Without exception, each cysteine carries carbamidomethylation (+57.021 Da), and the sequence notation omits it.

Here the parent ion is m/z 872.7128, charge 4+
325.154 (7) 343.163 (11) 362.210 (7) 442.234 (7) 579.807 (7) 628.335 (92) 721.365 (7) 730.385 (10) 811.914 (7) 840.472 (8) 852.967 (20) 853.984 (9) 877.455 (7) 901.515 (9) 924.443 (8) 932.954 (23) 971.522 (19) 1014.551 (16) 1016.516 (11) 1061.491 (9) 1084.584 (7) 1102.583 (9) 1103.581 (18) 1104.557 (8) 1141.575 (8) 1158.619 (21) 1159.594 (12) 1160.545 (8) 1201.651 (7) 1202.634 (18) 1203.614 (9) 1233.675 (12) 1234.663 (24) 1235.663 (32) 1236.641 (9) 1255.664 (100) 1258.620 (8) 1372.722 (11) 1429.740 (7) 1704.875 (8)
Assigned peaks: y11++ at 579.807 | y12++ at 628.335 | b15-H2O++ at 721.365 | b15++ at 730.385 | b16++ at 811.914 | y9 at 901.515 | b18-NH3++ at 924.443 | b18++ at 932.954 | b20-NH3++ at 1016.516 | y11-NH3 at 1141.575 | y11 at 1158.619 | y12 at 1255.664 | b14 at 1372.722
Peptide matches:
1) WGPGGPAGLHTLDLSYNQLAALPPCTGPALSSLR: 60%
2) something unlisted: 40%
Observed mass: 3486.822 Da

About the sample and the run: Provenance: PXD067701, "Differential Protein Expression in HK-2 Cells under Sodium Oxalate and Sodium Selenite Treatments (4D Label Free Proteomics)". Organism(s): Homo sapiens. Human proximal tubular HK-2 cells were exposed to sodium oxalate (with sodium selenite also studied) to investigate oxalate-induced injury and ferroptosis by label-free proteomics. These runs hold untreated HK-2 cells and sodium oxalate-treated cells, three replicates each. The sample: strain: HK-2; material: cells. The peptides result from digestion with trypsin. Tandem mass spectra were obtained on Q Exactive by means of HCD fragmentation.